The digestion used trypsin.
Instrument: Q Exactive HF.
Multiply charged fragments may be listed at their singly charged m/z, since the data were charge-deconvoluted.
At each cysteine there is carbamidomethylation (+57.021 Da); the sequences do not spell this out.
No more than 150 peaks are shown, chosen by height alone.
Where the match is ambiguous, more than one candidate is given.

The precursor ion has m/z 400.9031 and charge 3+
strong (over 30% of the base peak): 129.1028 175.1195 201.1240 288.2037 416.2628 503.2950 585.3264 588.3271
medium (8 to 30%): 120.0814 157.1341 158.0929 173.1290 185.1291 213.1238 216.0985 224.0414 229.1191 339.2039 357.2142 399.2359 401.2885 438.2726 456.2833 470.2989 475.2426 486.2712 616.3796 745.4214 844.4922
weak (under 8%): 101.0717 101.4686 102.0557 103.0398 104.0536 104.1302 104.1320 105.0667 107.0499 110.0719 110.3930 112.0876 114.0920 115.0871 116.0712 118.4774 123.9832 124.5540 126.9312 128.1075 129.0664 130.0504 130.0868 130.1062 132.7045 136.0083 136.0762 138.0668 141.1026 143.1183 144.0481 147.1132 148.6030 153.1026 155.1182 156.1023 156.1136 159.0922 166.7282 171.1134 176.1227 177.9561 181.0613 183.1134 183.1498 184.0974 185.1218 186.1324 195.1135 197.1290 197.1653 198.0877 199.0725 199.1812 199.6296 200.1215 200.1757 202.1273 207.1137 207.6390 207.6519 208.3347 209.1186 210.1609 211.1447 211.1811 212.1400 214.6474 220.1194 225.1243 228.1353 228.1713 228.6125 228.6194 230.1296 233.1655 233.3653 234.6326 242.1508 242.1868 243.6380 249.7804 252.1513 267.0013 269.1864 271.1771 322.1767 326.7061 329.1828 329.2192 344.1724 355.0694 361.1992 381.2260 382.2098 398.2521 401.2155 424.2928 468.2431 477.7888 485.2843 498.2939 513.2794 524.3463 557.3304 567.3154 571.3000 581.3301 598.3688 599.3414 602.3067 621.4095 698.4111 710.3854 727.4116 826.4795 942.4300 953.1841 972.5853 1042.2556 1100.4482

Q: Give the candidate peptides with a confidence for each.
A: DLKVELSQLR
Conf.: 99%

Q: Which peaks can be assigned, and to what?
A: 101.07 (Imm-Q), 102.06 (Imm-E), 112.09 (Imm-R-NH3), 158.09 (y1-NH3), 175.12 (y1), 176.12 (y1 iso1), 198.09 (int. SQ-H2O), 200.12 (y3-NH3++), 200.18 (int. KV-CO), 201.12 (a2), 202.13 (a2 iso1), 216.10 (int. SQ), 228.17 (int. KV), 229.12 (b2), 242.15 (int. QL), 242.19 (int. LK), 243.64 (y4-NH3++), 252.15 (y4++), 271.18 (y2-NH3), 288.20 (y2), 329.18 (int. LSQ), 329.22 (a3), 339.20 (b3-H2O), 357.21 (b3), 398.25 (y3-H2O), 399.24 (y3-NH3), 416.26 (y3), 438.27 (b4-H2O), 456.28 (b4), 470.30 (int. LKVE), 477.79 (y8-H2O++), 485.28 (y4-H2O), 486.27 (y4-NH3), 503.30 (y4), 557.33 (a5), 567.32 (b5-H2O), 585.33 (b5), 598.37 (y5-H2O), 616.38 (y5), 698.41 (b6), 727.41 (y6-H2O), 745.42 (y6), 826.48 (y7-H2O), 844.49 (y7), 972.59 (y8)

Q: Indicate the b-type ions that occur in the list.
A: b2, b3, b4, b5 and b6.

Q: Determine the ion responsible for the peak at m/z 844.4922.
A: That peak, m/z 844.4922, is y7: the last 7 residues (VELSQLR), charge 1+.

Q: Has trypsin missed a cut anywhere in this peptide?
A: Cleavage was missed after K3, for a total of 1.